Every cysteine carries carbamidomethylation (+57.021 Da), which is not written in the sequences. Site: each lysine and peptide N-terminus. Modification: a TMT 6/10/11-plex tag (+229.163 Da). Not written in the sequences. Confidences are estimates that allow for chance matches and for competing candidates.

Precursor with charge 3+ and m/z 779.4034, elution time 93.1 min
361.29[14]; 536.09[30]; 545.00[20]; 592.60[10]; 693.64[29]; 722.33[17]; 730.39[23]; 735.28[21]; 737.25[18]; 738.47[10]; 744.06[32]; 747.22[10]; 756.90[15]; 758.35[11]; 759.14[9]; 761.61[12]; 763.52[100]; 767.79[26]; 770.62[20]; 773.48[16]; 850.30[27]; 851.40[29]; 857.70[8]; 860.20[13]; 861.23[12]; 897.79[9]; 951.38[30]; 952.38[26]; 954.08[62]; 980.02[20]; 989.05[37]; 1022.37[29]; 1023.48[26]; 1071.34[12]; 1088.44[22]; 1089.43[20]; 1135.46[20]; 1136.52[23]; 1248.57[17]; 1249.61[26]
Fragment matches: {"737.25": "y6", "850.30": "y7", "951.38": "y8", "1088.44": "y9", "545.00": "y9^2+", "722.33": "y12^2+", "730.39": "b4", "1022.37": "b6", "1135.46": "b7", "1248.57": "b8", "693.64": "b9^2+", "744.06": "b10^2+", "857.70": "b12^2+", "773.48": "prec-H2O^3+"}
Best match: EIEEYELLHTLNFDSVR
Match probability: 99%
Close rivals: nothing close
Modifications: only the fixed ones; Molecular formula: C102[13C]4H163N24[15N]O34; Monoisotopic mass: 2335.1899 Da; Precursor mass error: -0.6 ppm; Bonds covered: 9 of 16; Protein match: Phospholipid-transporting ATPase 11C (Atp11c, Q9QZW0); Residues: 528-544; Observed mass: 2335.188 Da

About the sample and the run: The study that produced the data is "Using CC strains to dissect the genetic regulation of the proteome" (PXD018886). The sample comes from Mus musculus. Sample conditions: material: liver; strain: Collaborative Cross inbred strains (mixed); mixed: 10 Collaborative Cross mice of both sexes plus pooled reference channel. Enzymatic digestion was performed using trypsin. The measurements used Orbitrap Fusion Lumos as the mass spectrometer and CID for fragmentation. Low-resolution MS/MS; allow 0.5 m/z on fragment masses.